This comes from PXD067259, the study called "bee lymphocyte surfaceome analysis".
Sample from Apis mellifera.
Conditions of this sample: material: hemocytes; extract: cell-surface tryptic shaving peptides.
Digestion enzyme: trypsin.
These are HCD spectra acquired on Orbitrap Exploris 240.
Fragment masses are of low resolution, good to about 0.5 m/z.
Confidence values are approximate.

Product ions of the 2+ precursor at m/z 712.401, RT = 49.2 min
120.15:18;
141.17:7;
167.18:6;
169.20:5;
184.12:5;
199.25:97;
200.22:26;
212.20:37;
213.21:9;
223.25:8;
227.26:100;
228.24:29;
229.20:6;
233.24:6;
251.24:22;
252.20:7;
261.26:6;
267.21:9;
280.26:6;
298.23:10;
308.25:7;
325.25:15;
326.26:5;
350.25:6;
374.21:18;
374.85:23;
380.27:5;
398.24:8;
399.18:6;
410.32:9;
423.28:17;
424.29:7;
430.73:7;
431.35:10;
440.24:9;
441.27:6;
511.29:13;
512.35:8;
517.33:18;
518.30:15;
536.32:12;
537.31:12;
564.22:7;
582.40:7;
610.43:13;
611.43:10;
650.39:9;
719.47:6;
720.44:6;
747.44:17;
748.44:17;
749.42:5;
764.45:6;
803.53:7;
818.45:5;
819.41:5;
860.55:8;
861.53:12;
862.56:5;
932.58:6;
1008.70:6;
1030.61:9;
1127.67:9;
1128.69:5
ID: LLAPNIDAVHLFT [99%]
Theoretical neutral mass: 1422.7871 Da | Backbone bonds with an ion: 5 of 12 | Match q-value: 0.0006 | Source protein: Chitinase-like protein EN03 isoform X1 (LOC413324, A0A7M7IRR6) | Location: 237-249 | Neutral mass: 1422.787 Da | Termini: one end was not made by the enzyme
What each peak is:
120.15:18 none;
141.17:7 none;
167.18:6 none;
169.20:5 none;
184.12:5 none;
199.25:97 a2+;
200.22:26 none;
212.20:37 none;
213.21:9 none;
223.25:8 none;
227.26:100 b2+;
228.24:29 none;
229.20:6 none;
233.24:6 none;
251.24:22 none;
252.20:7 none;
261.26:6 none;
267.21:9 y2+;
280.26:6 b3-H2O+;
298.23:10 b3+;
308.25:7 none;
325.25:15 none;
326.26:5 none;
350.25:6 none;
374.21:18 none;
374.85:23 none;
380.27:5 y3+;
398.24:8 none;
399.18:6 none;
410.32:9 none;
423.28:17 none;
424.29:7 none;
430.73:7 none;
431.35:10 none;
440.24:9 none;
441.27:6 none;
511.29:13 none;
512.35:8 none;
517.33:18 y4+;
518.30:15 none;
536.32:12 none;
537.31:12 none;
564.22:7 none;
582.40:7 none;
610.43:13 none;
611.43:10 none;
650.39:9 none;
719.47:6 b7-H2O+;
720.44:6 none;
747.44:17 none;
748.44:17 none;
749.42:5 none;
764.45:6 none;
803.53:7 none;
818.45:5 none;
819.41:5 none;
860.55:8 none;
861.53:12 none;
862.56:5 none;
932.58:6 none;
1008.70:6 none;
1030.61:9 none;
1127.67:9 none;
1128.69:5 none